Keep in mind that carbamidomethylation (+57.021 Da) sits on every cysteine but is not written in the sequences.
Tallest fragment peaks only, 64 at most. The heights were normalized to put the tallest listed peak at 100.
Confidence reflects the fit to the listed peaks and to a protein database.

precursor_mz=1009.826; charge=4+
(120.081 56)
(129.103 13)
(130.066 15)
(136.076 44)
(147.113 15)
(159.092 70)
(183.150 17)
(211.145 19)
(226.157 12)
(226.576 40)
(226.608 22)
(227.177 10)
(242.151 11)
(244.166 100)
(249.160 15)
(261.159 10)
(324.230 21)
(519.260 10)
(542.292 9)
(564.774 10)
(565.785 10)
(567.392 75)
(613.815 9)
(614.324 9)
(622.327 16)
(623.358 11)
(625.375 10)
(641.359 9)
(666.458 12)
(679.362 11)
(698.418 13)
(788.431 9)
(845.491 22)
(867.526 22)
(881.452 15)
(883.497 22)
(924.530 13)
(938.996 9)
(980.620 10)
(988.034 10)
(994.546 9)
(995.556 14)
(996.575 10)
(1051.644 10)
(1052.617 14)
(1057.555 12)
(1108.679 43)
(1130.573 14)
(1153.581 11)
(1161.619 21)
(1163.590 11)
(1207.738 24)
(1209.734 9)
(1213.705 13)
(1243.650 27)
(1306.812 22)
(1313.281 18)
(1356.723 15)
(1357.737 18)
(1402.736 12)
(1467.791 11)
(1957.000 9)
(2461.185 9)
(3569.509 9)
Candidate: WDGLENKSTVLIYGGGAIVAVWLSSIVVGAINSVPLLPK 0.90
Mods: none
Formula: C189H303N45O52
Theoretical neutral mass: 4035.2449 Da
Backbone bonds with an ion: 14 of 38
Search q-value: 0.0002
Assignments:
244.17,y2
567.39,y5
159.09,imm W
136.08,imm Y
1108.68,y11
1243.65,b11
1207.74,y12
1306.81,y13
867.53,y8
324.23,int PLL
211.15,int PL
1357.74,b12 M+1
183.15,int PL-CO
622.33,b11^2+
147.11,y1
1356.72,b12
881.45,b17^2+
1130.57,b10
129.10,y1-H2O
226.16,y2-H2O
666.46,y6
242.15,int GAI
980.62,y9
1051.64,y10
565.79,b10^2+
227.18,int LI
613.82,b11-NH3^2+
1957.00,b19-NH3

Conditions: Sample origin: Arabidopsis thaliana. Experimental condition: strain: Col-0; genotype: wild type; treatment: 15N metabolic labelling. Digestion protease: trypsin. Precursors were fragmented using HCD; instrument: Orbitrap Exploris 240.